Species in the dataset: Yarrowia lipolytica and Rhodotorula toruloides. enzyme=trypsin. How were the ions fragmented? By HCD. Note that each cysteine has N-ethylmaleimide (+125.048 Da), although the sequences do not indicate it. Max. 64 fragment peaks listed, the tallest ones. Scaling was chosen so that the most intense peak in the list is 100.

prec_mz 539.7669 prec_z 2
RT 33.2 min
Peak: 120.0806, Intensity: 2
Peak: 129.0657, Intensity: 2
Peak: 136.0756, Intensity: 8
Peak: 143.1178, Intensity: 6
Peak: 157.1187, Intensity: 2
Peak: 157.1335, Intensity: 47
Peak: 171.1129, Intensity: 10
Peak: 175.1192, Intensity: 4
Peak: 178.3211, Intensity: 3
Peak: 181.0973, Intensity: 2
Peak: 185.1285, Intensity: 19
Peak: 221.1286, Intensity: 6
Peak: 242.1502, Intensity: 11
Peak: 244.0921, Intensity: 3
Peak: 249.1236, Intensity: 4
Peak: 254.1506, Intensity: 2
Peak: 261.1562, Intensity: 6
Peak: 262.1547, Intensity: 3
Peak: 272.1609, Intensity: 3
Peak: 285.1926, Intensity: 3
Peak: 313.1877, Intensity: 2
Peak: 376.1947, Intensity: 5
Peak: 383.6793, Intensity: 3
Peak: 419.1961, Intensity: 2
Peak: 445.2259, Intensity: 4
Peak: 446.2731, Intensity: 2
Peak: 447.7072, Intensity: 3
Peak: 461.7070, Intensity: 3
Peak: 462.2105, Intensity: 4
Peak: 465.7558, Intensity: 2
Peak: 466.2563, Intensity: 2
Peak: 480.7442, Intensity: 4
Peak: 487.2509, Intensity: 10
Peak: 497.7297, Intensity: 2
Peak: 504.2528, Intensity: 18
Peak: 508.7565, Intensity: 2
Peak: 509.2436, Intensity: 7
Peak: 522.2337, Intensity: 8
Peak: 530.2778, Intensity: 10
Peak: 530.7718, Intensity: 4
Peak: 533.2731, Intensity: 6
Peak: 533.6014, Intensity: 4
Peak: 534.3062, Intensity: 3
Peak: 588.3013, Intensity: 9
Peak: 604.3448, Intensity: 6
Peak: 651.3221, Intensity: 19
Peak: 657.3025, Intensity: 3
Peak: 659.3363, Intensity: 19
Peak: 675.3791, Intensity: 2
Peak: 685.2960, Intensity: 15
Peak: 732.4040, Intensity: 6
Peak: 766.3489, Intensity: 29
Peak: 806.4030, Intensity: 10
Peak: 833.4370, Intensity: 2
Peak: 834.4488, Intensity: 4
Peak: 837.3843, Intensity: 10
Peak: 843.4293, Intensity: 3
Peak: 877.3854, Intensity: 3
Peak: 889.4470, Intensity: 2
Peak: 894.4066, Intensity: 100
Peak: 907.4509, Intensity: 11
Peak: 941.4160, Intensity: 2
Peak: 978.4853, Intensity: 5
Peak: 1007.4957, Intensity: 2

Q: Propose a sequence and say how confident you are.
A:
1. ALGADFQNSR [firm, 99%]

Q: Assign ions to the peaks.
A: 120.0806 is imm. F | 129.0657 is int. GA | 143.1178 is int. LG-CO | 157.1335 is a2 | 171.1129 is int. LG | 175.1192 is y1 | 185.1285 is b2 | 242.1502 is b3 | 244.0921 is int. GAD | 262.1547 is y2 | 285.1926 is a4 | 313.1877 is b4 | 376.1947 is y3 | 383.6793 is y6++ | 419.1961 is y7++ | 447.7072 is y8++ | 504.2528 is y4 | 651.3221 is y5 | 766.3489 is y6 | 837.3843 is y7 | 877.3854 is y8-NH3 | 894.4066 is y8 | 1007.4957 is y9

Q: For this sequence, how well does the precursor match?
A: The calculated m/z is 539.7674, so the error is -1.0 ppm.

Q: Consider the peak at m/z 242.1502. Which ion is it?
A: m/z 242.1502: b3, the first 3 residues (ALG), charge 1+.